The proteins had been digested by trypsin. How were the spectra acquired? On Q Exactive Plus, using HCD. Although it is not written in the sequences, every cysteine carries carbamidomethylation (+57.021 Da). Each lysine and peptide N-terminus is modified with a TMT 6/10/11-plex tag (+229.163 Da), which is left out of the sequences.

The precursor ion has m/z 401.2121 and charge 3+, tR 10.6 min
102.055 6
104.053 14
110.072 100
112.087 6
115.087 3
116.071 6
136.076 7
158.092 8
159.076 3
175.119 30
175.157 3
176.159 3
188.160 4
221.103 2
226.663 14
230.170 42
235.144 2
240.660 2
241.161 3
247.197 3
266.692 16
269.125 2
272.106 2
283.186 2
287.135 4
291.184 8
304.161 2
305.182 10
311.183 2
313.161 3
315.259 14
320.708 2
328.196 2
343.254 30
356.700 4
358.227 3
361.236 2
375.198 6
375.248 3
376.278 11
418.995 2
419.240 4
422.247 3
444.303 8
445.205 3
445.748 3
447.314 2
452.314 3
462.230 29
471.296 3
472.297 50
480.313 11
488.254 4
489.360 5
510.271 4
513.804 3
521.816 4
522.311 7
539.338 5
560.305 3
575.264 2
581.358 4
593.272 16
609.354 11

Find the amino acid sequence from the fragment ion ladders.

The precursor at m/z 401.2121, charge 3+, has a neutral mass of 1200.614 Da.

y series, read from the C-terminus, beginning at water plus a proton (19.018):
y1 175.119: +156.101 = R
y2 304.161: +129.042 = E
y3 375.198: +71.037 = A
y4 462.230: +87.032 = S
y5 593.272: +131.042 = M
Remaining mass between the last y ion and MH+: 608.35 = an unresolved gap

Here is the b series, read from the N-terminus and starting from a proton (1.007):
b1 343.254: +342.247 = L/I with the terminal +229.16
b2 472.297: +129.043 = E
b3 609.354: +137.057 = H

So the match is LEHMSAER, and its mass works out to 1200.612 Da. The steps do not tell L from I, so the letters chosen there are not shown by the ladders.

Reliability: confident, 99%
Fragment assignments: immonium H 110.072; b2 472.297; intact tag 230.170; y1 175.119; b1 343.254; y4 462.230; y5 593.272; a1 315.259; immonium M 104.053; b3 609.354; b3++ 305.182; a2 444.303; y1-NH3 158.092; y3 375.198; immonium R-NH3 112.087; immonium E 102.055; a3 581.358; y2-NH3 287.135; internal SA 159.076; y4-NH3 445.205; y5-H2O 575.264; y2 304.161